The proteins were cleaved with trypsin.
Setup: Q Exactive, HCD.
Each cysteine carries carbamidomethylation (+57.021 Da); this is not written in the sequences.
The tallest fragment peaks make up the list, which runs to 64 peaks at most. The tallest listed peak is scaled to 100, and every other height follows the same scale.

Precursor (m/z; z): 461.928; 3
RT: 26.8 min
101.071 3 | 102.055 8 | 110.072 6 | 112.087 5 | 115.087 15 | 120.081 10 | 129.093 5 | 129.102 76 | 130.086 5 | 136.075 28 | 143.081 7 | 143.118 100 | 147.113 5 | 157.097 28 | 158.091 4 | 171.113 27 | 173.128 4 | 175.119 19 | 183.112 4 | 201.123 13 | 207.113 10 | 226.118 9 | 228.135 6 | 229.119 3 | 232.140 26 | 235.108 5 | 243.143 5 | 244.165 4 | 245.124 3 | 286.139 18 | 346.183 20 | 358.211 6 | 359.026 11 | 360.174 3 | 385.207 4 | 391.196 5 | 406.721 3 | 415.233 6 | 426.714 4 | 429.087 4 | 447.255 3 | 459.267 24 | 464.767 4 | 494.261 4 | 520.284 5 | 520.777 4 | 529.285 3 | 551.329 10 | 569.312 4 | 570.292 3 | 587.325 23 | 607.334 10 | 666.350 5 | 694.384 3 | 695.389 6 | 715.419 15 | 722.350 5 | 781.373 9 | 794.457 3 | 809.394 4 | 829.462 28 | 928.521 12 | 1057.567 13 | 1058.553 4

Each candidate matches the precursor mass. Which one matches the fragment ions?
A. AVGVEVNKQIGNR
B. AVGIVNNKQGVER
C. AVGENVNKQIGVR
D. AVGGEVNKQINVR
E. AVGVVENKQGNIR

AVGVEVNKQIGNR, candidate A. b and y ions with a match: 15 for A, 4 for B, 6 for C, 4 for D and 12 for E.

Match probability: 0.99
Labelled peaks: 175.119 y1; 346.183 y3; 459.267 y4; 587.325 y5; 715.419 y6; 358.211 y6++; 829.462 y7; 415.233 y7++; 928.521 y8; 464.767 y8++; 1057.567 y9; 529.285 y9++; 607.334 y11++; 171.113 b2; 228.135 b3; 158.091 y1-NH3; 570.292 y5-NH3; 406.721 y7-NH3++; 520.284 y9-H2O++; 520.777 y9-NH3++; 143.118 a2; 129.102 internal VG-CO; 157.097 internal VG; 201.123 internal VE-CO; 229.119 internal VE; 243.143 internal NK; 286.139 internal GVE; 385.207 internal VGVE; 101.071 Q immonium; 102.055 E immonium; 112.087 R-NH3 immonium